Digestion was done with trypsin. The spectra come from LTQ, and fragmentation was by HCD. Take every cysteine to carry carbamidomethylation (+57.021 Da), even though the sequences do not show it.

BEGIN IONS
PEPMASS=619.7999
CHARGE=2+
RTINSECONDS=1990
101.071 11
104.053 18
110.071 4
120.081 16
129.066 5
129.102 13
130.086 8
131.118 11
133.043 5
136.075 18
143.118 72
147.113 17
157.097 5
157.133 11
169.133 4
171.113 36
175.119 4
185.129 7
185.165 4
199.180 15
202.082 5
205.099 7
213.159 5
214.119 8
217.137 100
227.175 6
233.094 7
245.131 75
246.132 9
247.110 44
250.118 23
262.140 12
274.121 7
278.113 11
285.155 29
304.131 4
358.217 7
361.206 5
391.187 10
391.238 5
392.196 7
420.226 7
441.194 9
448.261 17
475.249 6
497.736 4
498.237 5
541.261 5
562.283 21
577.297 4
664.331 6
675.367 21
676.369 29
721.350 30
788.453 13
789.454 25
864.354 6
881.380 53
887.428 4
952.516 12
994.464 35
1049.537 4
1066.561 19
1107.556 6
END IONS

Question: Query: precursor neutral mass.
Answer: Result 1237.585 Da; calc: (m/z − 1.00728) × 2.

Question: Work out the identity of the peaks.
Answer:
* 147.11 = y(1) +K
* 391.24 = y(3) +PF
* 577.30 = y(5) +EG
* 664.33 = y(6) +S
* 721.35 = y(7) +G
* 881.38 = y(8) +C
* 441.19 = y(8)^2+
* 994.46 = y(9) +I
* 497.74 = y(9)^2+
* 1107.56 = y(10) +L
* 245.13 = b(2) +ML
* 358.22 = b(3) +I
* 129.10 = y(1)-18
* 130.09 = y(1)-17
* 864.35 = y(8)-17
* 217.14 = a(2)
* 199.18 = int LI-28
* 227.18 = int LI
* 274.12 = int IC
* 104.05 = Imm-M
* 120.08 = Imm-F
* 133.04 = Imm-C(cam)

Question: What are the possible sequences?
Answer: MLICGSEGPFK
Probability correct: 99%
Further peaks fit a co-eluting peptide: AVNYLLSNVDK/2 at m/z 618.34, with b(2) 171.11, y(2) 262.14, b(3) 285.16, y(3) 361.21, y(4) 475.25, y(5) 562.28, y(6) 675.37, y(7) 788.45